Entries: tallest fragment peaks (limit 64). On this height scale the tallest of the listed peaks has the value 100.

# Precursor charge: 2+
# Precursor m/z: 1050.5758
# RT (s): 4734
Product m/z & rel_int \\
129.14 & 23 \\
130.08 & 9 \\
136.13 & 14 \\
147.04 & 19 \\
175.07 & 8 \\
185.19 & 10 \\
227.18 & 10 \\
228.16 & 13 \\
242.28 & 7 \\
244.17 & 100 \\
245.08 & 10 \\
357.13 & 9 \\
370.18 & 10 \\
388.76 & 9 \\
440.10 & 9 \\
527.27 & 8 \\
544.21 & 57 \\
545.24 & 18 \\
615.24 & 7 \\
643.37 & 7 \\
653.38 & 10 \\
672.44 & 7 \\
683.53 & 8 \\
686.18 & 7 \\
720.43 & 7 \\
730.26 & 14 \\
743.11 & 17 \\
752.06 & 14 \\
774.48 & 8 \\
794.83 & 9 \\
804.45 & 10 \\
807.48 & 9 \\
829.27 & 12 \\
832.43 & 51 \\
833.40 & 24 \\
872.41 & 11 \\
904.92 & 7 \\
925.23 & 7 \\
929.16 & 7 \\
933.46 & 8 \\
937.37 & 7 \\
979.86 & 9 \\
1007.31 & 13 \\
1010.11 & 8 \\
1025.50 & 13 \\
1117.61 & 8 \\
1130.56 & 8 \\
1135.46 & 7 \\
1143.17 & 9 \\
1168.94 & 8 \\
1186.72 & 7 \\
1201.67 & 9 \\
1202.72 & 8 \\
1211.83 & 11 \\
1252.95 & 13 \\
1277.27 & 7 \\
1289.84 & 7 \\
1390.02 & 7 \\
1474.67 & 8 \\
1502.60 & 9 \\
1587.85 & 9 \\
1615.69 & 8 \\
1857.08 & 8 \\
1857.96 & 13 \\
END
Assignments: 129.14 is y1-H2O | 136.13 is Imm-Y | 147.04 is y1 | 227.18 is y2-NH3 | 228.16 is b2 | 244.17 is y2 | 357.13 is y3 | 752.06 is b14^2+ | 804.45 is a7 | 832.43 is b7 | 833.40 is b7 M+1 | 872.41 is b16^2+ | 929.16 is b17^2+ | 1201.67 is b11 | 1202.72 is b11 M+1 | 1474.67 is a14 | 1502.60 is b14 | 1587.85 is a15 | 1615.69 is b15 | 1857.08 is b17
Peptide matches:
1. ARNITYLPSGQSTLLQLPQ (confident)
Modified residues: none
Elemental formula: C93H154N26O29
Cleavages seen: 8 of 18
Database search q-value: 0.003
Observed mass: 2099.137 Da

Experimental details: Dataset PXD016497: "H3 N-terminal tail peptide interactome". The sample was sourced from Xenopus laevis. Conditions of this sample: material: egg extract; extract: biotinylated H3.3 N-terminal tail peptide pull-down, streptavidin beads. Cleaved with trypsin. Fragmentation: HCD; instrument: Orbitrap Fusion. Expect fragment mass errors of up to 0.5 m/z.